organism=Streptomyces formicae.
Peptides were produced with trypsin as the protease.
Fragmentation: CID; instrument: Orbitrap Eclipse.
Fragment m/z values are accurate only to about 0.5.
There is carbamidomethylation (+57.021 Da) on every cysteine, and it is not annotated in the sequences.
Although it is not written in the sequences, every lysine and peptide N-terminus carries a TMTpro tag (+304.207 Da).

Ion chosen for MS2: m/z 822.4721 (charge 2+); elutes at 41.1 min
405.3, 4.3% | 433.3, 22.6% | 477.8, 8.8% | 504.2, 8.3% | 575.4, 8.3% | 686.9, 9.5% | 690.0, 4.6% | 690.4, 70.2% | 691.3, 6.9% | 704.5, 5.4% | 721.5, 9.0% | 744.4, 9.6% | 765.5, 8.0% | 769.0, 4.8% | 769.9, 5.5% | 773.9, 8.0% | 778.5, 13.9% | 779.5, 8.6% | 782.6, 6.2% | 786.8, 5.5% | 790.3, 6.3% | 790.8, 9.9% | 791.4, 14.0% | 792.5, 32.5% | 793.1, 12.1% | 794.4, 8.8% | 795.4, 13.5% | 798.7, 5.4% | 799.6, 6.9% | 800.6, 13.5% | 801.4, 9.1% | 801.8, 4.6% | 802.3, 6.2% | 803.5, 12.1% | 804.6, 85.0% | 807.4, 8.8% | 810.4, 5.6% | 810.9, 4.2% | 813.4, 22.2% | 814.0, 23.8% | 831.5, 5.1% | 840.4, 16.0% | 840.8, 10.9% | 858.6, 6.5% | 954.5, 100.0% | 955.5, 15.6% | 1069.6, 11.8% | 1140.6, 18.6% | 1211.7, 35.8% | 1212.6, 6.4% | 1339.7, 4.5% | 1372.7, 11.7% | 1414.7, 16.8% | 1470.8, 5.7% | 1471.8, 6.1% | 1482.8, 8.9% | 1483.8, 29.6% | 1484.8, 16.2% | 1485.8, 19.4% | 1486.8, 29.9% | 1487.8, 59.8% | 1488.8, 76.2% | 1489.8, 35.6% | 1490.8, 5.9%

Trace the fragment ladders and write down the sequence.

Precursor (2+) at m/z 822.4721: neutral mass 1642.930 Da.

y ions in order from the C-terminus, measured from water plus a proton (19.018):
y? 704.5: +685.5 = a stretch that the mass alone does not identify
y? 791.4: +86.9 = S
y? 954.5: +163.1 = Y
y? 1069.6: +115.1 = D
y? 1140.6: +71.0 = A
y? 1211.7: +71.1 = A
From the final y ion to the whole peptide (MH+): 432.2 = Q with the terminal +304.21

b ions in order from the N-terminus, measured from a proton (1.007):
b1 433.3: +432.3 = Q with the terminal +304.21
b2 504.2: +70.9 = A
b3 575.4: +71.2 = A
b4 690.4: +115.0 = D
b? 1372.7: +682.3 = a stretch that the mass alone does not identify
From the final b ion to the whole peptide (MH+ minus water): 253.2 = tentatively P + R, order unknown

Given the precursor mass, the b ion at 1372.7 and the y ion at 704.5 break bonds that are 432.3 apart: K(+304.21)

Partial sequence: QAADYSK{253.2}.

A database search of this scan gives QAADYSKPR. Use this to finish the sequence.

Gap 253.2 -> PR (253.154)
Calculated mass 1642.929 Da; observed 1642.930 Da.

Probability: 99%
Labelled peaks: 405.3 (a1), 433.3 (b1), 477.8 (y5++), 504.2 (b2), 575.4 (b3), 686.9 (b7++), 690.4 (b4), 691.3 (b4 isotope), 704.5 (y3), 791.4 (y4), 813.4 (prec-H2O++), 954.5 (y5), 955.5 (y5 isotope), 1069.6 (y6), 1140.6 (y7), 1211.7 (y8), 1212.6 (y8 isotope), 1372.7 (b7)